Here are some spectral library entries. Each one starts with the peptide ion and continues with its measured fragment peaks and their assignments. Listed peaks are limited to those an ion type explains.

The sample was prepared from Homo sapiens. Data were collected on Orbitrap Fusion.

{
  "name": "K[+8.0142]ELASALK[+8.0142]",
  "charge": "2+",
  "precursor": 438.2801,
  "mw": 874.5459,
  "peaks": {"137.116": [1000, "y1-H2O"], "155.127": [357, "y1"], "230.114": [248, "internal-ASA"], "248.145": [104, "b2-H2O"], "266.161": [101, "b2"], "268.212": [212, "y2"], "343.199": [149, "internal-LASA"], "361.223": [76, "b7 2+"], "379.244": [182, "b3"], "429.273": [215, "precursor-H2O 2+"], "479.306": [86, "y5-H2O"], "497.320": [292, "y5"], "610.404": [377, "y6"], "721.433": [124, "b7"], "739.450": [430, "y7"]}
}
Assignment confidence: high, 99%

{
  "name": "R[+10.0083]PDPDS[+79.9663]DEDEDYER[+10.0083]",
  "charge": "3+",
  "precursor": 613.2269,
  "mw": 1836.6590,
  "peaks": {"136.075": [222, "Y immonium"], "185.127": [465, "y1"], "264.171": [433, "b2"], "314.171": [235, "y2"], "379.198": [1000, "b3"], "477.237": [512, "y3"], "591.276": [159, "b5"], "592.264": [652, "y4"], "703.299": [204, "y5-H2O"], "721.308": [369, "y5"], "775.334": [379, "b7-H3PO4"], "836.336": [482, "y6"], "904.373": [147, "b8-H3PO4"], "1019.409": [137, "b9-H3PO4"]}
}
Assignment confidence: high, 99%